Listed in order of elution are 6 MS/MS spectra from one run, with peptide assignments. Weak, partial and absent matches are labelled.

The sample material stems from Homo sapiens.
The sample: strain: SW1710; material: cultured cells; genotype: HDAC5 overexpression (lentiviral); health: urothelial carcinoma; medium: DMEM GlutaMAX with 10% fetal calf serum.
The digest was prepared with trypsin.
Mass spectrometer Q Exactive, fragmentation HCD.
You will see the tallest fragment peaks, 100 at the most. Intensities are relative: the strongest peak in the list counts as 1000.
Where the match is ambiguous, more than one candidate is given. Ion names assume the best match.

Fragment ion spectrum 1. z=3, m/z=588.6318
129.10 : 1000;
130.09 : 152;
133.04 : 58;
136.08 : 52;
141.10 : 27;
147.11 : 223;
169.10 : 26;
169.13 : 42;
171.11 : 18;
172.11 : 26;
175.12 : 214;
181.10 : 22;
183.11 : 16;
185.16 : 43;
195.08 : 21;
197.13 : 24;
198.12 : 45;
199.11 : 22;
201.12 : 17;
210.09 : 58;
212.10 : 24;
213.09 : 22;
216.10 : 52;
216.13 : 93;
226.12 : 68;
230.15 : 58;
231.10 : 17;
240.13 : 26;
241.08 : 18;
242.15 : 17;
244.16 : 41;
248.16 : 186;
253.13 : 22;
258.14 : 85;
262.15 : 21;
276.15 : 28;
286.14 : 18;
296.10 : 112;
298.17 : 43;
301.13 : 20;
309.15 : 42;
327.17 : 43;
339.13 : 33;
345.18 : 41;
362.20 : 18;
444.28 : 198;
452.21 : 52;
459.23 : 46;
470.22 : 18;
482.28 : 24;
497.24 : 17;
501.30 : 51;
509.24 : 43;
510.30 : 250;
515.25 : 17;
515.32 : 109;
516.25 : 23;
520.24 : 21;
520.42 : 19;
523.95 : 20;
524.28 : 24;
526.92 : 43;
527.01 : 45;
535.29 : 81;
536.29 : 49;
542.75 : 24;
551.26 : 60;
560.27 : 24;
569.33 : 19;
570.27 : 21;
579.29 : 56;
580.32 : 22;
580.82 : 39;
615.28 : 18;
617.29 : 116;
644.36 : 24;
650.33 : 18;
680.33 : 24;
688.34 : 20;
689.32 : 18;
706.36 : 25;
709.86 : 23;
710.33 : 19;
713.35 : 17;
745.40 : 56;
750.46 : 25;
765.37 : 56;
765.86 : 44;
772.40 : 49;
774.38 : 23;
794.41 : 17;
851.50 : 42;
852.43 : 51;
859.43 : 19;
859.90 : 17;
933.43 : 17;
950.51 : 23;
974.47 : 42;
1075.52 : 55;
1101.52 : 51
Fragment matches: y1 at 147.11, y2 at 248.16, y4 at 444.28, y5 at 515.32, y6 at 644.36, y7 at 745.40, y9 at 974.47, y10 at 1075.52, y13(2+) at 709.86, y14(2+) at 774.38, b2 at 216.13, b3 at 345.18, b5 at 560.27, y1-H2O at 129.10, y1-NH3 at 130.09, y2-H2O at 230.15, y12-H2O(2+) at 650.33, y14-H2O(2+) at 765.37, y14-NH3(2+) at 765.86, b2-H2O at 198.12, b2-NH3 at 199.11, b3-H2O at 327.17, b10-H2O at 1101.52, b10-H2O(2+) at 551.26, internal PVT at 298.17
Shortlist:
1) SKETNKTDNTEAPVTK at M+1 (high)
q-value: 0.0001 | Protein match: Sodium-dependent phosphate transport protein 2B (SLC34A2, O95436) | Location: 32-47

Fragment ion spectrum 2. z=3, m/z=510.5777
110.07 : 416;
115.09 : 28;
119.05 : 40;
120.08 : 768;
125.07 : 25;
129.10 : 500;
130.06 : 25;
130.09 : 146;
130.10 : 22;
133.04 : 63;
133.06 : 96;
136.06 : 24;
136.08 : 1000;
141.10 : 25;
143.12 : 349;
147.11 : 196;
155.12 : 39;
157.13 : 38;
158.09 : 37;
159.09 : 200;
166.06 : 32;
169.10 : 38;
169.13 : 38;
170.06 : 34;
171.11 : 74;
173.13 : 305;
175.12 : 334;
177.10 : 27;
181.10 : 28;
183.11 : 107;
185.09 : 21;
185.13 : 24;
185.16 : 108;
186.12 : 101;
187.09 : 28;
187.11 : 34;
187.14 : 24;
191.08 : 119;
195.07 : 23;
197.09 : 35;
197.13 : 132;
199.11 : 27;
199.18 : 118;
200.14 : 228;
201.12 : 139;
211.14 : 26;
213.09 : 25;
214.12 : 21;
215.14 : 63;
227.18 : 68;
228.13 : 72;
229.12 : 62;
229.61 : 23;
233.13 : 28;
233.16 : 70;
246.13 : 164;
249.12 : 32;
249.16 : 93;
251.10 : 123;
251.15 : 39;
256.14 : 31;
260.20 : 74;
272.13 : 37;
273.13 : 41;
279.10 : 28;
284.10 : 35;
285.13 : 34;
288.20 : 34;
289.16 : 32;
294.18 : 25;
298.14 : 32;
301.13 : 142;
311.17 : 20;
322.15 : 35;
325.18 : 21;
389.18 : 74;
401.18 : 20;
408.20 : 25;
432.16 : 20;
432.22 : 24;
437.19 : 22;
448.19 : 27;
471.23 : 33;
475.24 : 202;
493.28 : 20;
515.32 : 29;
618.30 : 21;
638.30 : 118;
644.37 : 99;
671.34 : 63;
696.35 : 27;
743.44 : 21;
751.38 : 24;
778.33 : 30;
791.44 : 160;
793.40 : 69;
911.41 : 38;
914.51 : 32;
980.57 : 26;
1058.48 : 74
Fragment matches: y1 at 175.12, y2 at 289.16, y3 at 475.24, y4 at 638.30, y5 at 751.38, y6 at 911.41, y7 at 1058.48, b2 at 171.11, b4 at 471.23, b5 at 618.30, b6 at 778.33, y1-NH3 at 158.09, y2-NH3 at 272.13, y3-NH3(2+) at 229.61, a2 at 143.12, internal HF at 285.13, imm H at 110.07, imm F at 120.08, imm C(cam) at 133.04, imm Y at 136.08, imm W at 159.09
Shortlist:
1) GLYHFC(+57.02)LYWNR at M+1 (fairly high)
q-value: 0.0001 | Protein match: Adhesion G-protein coupled receptor G1 (ADGRG1, Q9Y653) | Location: 86-96

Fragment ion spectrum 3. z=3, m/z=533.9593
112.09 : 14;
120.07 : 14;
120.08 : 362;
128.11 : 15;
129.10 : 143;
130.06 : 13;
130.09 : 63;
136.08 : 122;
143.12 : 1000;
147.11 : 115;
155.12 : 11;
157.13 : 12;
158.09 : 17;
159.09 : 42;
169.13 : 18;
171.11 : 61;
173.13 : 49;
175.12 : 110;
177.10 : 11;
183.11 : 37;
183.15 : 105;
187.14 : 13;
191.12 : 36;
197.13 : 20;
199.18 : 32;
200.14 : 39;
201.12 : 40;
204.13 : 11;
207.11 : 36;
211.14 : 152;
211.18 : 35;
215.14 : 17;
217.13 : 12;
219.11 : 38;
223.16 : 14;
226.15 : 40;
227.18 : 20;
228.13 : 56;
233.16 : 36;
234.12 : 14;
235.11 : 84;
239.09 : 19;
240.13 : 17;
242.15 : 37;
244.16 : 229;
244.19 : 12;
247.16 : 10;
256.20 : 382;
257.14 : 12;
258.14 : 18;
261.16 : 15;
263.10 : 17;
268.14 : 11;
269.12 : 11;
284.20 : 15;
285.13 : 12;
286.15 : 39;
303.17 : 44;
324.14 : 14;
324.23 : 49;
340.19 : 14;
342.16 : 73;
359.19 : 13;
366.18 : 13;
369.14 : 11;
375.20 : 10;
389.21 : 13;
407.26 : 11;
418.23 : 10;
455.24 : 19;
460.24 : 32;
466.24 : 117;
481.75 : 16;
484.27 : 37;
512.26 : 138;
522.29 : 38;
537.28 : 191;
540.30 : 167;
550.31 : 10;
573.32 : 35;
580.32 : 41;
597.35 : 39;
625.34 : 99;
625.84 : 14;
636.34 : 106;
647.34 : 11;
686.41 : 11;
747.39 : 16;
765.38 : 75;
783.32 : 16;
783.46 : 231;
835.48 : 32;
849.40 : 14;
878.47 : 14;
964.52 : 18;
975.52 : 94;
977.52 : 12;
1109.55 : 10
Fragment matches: y1 at 175.12, y2 at 303.17, y3 at 466.24, y4 at 537.28, y5 at 636.34, y6 at 765.38, y7 at 878.47, y8 at 975.52, b1 at 171.11, b2 at 228.13, b3 at 375.20, b4 at 512.26, b5 at 625.34, b7 at 835.48, b8 at 964.52, y1-NH3 at 158.09, y2-NH3 at 286.15, a1 at 143.12, a2 at 200.14, a4 at 484.27, a5 at 597.35, internal LP-CO at 183.15, internal AY-CO at 207.11, internal LP at 211.14, internal AY at 235.11, internal FH-CO at 257.14, internal FH at 285.13, internal LPL at 324.23, internal PLE at 340.19, internal GFH at 342.16, internal GFHL at 455.24, imm R-NH3 at 112.09, imm F at 120.08, imm Y at 136.08
Shortlist:
1) (+57.02)-LGFHLPLEVAYQR (fairly high)
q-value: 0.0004 | Protein match: Plectin (PLEC, Q15149) | Location: 3951-3963

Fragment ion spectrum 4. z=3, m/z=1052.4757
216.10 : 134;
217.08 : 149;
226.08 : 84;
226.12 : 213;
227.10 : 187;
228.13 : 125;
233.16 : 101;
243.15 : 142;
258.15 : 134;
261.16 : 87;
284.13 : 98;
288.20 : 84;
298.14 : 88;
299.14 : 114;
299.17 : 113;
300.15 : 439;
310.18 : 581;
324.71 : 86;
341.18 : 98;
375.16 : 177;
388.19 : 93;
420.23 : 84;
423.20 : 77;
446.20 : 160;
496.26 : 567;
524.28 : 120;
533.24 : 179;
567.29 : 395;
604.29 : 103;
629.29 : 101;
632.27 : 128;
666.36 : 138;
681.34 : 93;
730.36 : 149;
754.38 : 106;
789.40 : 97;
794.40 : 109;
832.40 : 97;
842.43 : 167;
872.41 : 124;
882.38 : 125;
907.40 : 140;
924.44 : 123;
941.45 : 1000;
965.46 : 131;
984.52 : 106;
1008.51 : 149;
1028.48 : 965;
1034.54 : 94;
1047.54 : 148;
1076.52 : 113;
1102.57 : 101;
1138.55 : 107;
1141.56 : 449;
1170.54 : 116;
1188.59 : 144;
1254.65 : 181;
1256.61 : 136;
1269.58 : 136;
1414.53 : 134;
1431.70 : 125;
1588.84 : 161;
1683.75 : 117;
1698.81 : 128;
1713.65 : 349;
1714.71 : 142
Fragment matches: y2 at 310.18, y3 at 496.26, y4 at 567.29, y5 at 730.36, y7 at 941.45, y8 at 1028.48, y9 at 1141.56, y10 at 1254.65, y13 at 1698.81, b3 at 300.15, b15 at 1713.65, internal SPN at 299.14, internal PNY at 375.16, internal PNYA at 446.20
Shortlist:
1) AEVSDSGSYYC(+57.02)HVEEWLLSPNYAWYK at M+2 (fairly high)
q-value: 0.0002 | Protein match: Immunoglobulin superfamily member 3 (IGSF3, O75054) | Location: 772-797

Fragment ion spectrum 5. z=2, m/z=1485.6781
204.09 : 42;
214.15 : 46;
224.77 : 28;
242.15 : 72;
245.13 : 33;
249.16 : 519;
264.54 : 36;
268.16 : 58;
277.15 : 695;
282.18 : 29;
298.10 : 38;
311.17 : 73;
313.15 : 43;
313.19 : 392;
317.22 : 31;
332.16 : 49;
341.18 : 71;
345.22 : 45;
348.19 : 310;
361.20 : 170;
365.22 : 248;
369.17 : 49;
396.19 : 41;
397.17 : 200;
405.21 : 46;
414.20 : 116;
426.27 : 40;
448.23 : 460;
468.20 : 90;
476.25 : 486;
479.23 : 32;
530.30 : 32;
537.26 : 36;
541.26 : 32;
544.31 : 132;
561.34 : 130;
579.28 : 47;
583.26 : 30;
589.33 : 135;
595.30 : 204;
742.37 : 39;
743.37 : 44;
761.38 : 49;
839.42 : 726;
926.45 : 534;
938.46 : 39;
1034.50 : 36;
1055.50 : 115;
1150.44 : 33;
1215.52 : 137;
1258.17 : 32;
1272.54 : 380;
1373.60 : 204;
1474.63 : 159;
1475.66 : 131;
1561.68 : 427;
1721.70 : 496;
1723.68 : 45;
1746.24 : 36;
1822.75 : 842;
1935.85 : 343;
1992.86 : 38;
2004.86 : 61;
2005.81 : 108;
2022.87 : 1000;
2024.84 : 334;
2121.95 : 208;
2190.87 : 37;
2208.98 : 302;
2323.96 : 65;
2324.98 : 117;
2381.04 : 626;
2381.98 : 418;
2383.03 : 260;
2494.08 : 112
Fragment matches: y2 at 361.20, y3 at 448.23, y4 at 595.30, y5 at 742.37, y6 at 839.42, y7 at 926.45, y8 at 1055.50, y9 at 1215.52, y10 at 1272.54, y11 at 1373.60, y12 at 1474.63, y13 at 1561.68, y14 at 1721.70, y15 at 1822.75, y16 at 1935.85, y17 at 2022.87, y18 at 2121.95, y19 at 2208.98, y20 at 2323.96, y21 at 2381.04, y22 at 2494.08, b2 at 277.15, b3 at 348.19, b4 at 476.25, b5 at 589.33, b7 at 761.38, b10 at 1034.50, y17-H2O at 2004.86, y17-NH3 at 2005.81, b7-H2O at 743.37, a2 at 249.16, a5 at 561.34, internal QI-CO at 214.15, internal QI at 242.15, internal PF at 245.13, internal LAQ at 313.19, internal SPF at 332.16, internal QIGD at 414.20, internal LAQI at 426.27, internal SPFF at 479.23, y20 13C at 2324.98
Shortlist:
1) YLAQIGDSVSLTC(+57.02)STTGC(+57.02)ESPFFSWR at M+1 (high)
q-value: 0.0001 | Protein match: Vascular cell adhesion protein 1 (VCAM1, P19320) | Location: 35-60

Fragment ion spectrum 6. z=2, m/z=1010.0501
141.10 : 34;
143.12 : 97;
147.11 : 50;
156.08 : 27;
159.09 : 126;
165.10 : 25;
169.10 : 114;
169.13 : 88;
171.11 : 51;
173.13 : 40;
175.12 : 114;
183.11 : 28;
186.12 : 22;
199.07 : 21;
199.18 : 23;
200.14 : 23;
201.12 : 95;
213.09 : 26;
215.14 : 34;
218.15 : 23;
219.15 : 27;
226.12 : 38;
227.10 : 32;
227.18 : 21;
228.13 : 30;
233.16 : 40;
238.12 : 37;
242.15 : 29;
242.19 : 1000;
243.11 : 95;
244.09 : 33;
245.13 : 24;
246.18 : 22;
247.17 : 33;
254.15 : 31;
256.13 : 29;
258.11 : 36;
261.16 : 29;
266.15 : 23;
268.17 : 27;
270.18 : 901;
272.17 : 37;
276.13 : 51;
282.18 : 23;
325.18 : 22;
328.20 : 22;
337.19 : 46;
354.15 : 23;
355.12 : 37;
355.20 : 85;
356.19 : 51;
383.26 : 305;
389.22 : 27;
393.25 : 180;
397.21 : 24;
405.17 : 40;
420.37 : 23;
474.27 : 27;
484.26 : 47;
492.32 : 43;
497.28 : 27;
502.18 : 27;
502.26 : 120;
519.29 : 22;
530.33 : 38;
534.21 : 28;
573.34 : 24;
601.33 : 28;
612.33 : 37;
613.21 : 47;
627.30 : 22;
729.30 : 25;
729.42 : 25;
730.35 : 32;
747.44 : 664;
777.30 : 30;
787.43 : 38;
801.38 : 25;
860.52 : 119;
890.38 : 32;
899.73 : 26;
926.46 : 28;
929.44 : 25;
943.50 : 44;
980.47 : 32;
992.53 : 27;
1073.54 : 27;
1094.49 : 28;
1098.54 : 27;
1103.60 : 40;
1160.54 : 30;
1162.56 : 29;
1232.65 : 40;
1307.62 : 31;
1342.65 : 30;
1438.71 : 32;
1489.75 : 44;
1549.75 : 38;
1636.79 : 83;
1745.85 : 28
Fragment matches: y1 at 147.11, y2 at 246.18, y3 at 393.25, y4 at 492.32, y7 at 747.44, y8 at 860.52, y10 at 1103.60, y11 at 1232.65, y13 at 1489.75, y14 at 1636.79, b2 at 270.18, b3 at 383.26, b4 at 530.33, b6 at 787.43, y7-H2O at 729.42, a2 at 242.19, internal PA-CO at 141.10, internal PA at 169.10, internal LI-CO at 199.18, internal LI at 227.18, internal IF-CO at 233.16, internal PAS-H2O at 238.12, internal EN at 244.09, internal PAS at 256.13, internal QE at 258.11, internal IF at 261.16, internal FQ at 276.13, internal IPA at 282.18, internal PASV at 355.20, internal IFQ at 389.22, internal FQE at 405.17, internal EENE at 502.18, internal PASVF at 502.26, internal FQEE at 534.21, internal PASVFV at 601.33
Shortlist:
1) (+57.02)-VLIFQEENEIPASVFVK (medium)